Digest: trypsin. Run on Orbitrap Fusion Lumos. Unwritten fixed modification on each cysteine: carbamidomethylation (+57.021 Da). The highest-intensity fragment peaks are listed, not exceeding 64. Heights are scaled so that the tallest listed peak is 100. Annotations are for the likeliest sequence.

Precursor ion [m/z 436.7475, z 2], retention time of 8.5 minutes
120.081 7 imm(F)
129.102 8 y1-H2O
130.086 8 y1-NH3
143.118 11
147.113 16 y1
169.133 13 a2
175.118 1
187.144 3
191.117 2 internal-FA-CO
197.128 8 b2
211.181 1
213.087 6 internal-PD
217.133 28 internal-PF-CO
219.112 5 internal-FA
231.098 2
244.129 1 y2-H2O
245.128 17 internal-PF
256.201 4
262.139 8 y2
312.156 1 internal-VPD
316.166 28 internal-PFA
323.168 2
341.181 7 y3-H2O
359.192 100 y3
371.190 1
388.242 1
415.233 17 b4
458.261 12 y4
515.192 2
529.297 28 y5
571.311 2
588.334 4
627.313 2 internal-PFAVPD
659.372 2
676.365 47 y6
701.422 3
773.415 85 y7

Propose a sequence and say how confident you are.
VPFAVPDK (prob. 99%)

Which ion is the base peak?
The ion y3 gives the peak at m/z 359.192; it corresponds to the last 3 residues (PDK), charge 1+.

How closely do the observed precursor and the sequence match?
By calculation the m/z is 436.7475, which means an error of +0.1 ppm.

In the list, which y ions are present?
y1, y2, y3, y4, y5, y6 and y7.

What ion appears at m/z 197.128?
For m/z 197.128, the assignment is b2: the first 2 residues (VP), charge 1+.